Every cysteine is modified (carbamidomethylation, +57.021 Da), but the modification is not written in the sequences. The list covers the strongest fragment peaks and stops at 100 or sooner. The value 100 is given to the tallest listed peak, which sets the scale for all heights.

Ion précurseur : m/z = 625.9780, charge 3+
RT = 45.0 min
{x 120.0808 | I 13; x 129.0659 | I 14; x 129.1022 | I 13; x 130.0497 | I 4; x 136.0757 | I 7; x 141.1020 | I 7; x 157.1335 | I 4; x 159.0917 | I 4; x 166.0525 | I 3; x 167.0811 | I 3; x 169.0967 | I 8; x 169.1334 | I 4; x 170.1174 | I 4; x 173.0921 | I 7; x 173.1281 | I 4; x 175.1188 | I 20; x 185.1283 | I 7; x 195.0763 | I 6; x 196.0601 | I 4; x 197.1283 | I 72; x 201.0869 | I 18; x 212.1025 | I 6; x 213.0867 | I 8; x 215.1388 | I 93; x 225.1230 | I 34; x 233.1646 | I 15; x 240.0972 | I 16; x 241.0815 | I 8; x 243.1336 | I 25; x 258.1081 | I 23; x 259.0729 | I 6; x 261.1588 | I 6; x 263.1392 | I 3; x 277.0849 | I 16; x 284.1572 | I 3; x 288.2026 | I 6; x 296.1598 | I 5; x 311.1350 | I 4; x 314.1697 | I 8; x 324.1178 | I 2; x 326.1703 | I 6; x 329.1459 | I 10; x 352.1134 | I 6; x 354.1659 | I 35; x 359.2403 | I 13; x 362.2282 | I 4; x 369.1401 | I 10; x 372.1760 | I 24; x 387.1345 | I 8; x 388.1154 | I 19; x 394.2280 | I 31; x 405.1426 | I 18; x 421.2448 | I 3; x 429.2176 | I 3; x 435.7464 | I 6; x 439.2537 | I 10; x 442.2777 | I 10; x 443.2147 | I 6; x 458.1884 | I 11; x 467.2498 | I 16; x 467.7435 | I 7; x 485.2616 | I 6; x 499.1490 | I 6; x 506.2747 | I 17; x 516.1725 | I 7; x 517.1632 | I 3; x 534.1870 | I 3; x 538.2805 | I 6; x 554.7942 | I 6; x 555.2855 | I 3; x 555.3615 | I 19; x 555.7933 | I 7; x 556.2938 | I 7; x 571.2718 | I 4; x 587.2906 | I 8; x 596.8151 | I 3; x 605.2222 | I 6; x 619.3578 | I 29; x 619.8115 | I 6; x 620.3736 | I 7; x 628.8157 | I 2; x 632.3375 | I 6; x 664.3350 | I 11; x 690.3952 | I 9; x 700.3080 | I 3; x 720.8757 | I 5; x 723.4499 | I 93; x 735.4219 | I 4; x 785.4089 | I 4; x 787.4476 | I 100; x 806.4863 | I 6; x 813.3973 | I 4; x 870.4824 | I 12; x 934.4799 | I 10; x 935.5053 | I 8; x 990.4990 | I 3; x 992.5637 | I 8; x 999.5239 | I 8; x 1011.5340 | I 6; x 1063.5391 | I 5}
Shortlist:
#1 EIEIAEQEM[Oxidation]PALM[Oxidation]ALR | 0.99
Modified residues: oxidation on M9 and oxidation on M13
Elemental formula: C79H134N20O28S2
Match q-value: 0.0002
Measured neutral mass: 1874.912 Da
Explained peaks:
| m/z | ion |
|---|---|
| 175.12 | y(1) |
| 288.20 | y(2) |
| 359.24 | y(3) |
| 506.27 | y(4) |
| 619.36 | y(5) |
| 690.40 | y(6) |
| 787.45 | y(7) |
| 394.23 | y(7)²⁺ |
| 934.48 | y(8) |
| 467.74 | y(8)²⁺ |
| 243.13 | b(2) |
| 372.18 | b(3) |
| 485.26 | b(4) |
| 556.29 | b(5) |
| 813.40 | b(7) |
| 442.28 | y(4)-CH4SO |
| 555.36 | y(5)-CH4SO |
| 723.45 | y(7)-CH4SO |
| 362.23 | y(7)-CH4SO²⁺ |
| 870.48 | y(8)-CH4SO |
| 435.75 | y(8)-CH4SO²⁺ |
| 999.52 | y(9)-CH4SO |
| 587.29 | y(10)-H2O²⁺ |
| 225.12 | b(2)-H2O |
| 354.17 | b(3)-H2O |
| 467.25 | b(4)-H2O |
| 538.28 | b(5)-H2O |
| 215.14 | a(2) |
| 141.10 | int. PA-CO |
| 157.13 | int. IA-CO |
| 169.10 | int. PA |
| 173.09 | int. AE-CO |
| 185.13 | int. IA |
| 201.09 | int. AE |
| 240.10 | int. EQ-H2O |
| 258.11 | int. EQ |
| 259.07 | int. EM[Oxidation]-H2O |
| 277.08 | int. EM[Oxidation] |
| 296.16 | int. EIA-H2O |
| 311.14 | int. AEQ-H2O |
| 314.17 | int. EIA |
| 329.15 | int. AEQ |
| 387.13 | int. QEM[Oxidation]-H2O |
| 405.14 | int. QEM[Oxidation] |
| 429.22 | int. M[Oxidation]PAL |
| 443.21 | int. EIAE |
| 458.19 | int. AEQE |
| 534.19 | int. EQEM[Oxidation] |

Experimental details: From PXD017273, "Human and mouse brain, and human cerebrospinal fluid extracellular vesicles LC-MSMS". Species in the dataset: Homo sapiens and Mus musculus. Sample details: material: cerebrospinal fluid extracellular vesicles; extract: phosphatidylserine affinity capture (MagCapture), in-gel digestion. The digesting enzyme was trypsin. Fragment spectra were generated by HCD and measured on Q Exactive HF.